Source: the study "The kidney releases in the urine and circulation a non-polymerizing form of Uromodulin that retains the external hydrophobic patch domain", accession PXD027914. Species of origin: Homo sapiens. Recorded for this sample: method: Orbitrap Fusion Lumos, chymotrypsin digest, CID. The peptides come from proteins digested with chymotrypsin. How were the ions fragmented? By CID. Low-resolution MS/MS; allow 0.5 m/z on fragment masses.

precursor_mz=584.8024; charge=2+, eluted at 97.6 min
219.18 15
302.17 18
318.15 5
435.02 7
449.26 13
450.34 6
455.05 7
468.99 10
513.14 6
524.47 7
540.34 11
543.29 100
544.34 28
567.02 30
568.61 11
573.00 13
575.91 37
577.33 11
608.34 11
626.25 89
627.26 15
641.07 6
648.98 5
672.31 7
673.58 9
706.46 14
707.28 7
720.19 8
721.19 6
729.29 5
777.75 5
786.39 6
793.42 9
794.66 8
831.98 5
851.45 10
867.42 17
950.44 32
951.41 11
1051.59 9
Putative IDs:
* ISDFYPGAVTV | 90%
Monoisotopic mass: 1167.5812 Da | Backbone bonds with an ion: 5 of 10 | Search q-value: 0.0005 | Neutral mass: 1167.590 Da | Termini: one end was not made by the enzyme | Residues the ladder does not order: I1-F4, P6-A8
Peak labels: 219.18 y2, 318.15 y3, 543.29 y6, 544.34 y6 iso1, 575.91 prec-H2O 2+, 608.34 b5-H2O, 626.25 b5, 627.26 b5 iso1, 706.46 y7, 707.28 y7 iso1, 851.45 b8, 950.44 b9, 951.41 b9 iso1, 1051.59 b10